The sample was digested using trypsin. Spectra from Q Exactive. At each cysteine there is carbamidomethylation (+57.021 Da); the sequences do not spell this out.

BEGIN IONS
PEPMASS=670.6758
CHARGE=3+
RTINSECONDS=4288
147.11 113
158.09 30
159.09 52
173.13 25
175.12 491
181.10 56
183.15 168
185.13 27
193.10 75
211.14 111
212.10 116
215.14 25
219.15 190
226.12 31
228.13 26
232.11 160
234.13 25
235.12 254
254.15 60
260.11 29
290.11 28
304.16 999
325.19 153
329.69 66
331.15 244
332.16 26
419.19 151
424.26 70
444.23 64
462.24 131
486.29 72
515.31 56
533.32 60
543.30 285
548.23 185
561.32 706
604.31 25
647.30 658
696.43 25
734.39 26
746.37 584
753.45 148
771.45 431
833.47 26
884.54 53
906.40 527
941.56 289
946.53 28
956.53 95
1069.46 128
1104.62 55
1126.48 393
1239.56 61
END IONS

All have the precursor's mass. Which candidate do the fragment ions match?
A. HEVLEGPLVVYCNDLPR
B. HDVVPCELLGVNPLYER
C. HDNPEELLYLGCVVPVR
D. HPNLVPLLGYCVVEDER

Final answer: D, HPNLVPLLGYCVVEDER. Looking at matched b and y ions, we get 1 for A, 4 for B, 1 for C and 18 for D.

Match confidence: 0.99
Peaks accounted for: 304.16 [y2] | 561.32 [b5] | 647.30 [y5] | 746.37 [y6] | 906.40 [y7] | 175.12 [y1] | 771.45 [b7] | 1126.48 [y9] | 941.56 [b9] | 543.30 [b5-H2O] | 235.12 [b2] | 331.15 [b3-H2O] | 548.23 [y4] | 183.15 [PL-CO internal] | 232.11 [CV-CO internal] | 325.19 [PNL internal] | 419.19 [y3] | 753.45 [b7-H2O] | 462.24 [b4] | 1069.46 [y8] | 212.10 [PN internal] | 211.14 [PL internal] | 424.26 [PNLV internal] | 329.69 [b6(2+)] | 444.23 [b4-H2O] | 1239.56 [y10] | 533.32 [a5] | 1104.62 [b10] | 884.54 [b8] | 158.09 [y1-NH3] | 260.11 [CV internal] | 228.13 [NL internal]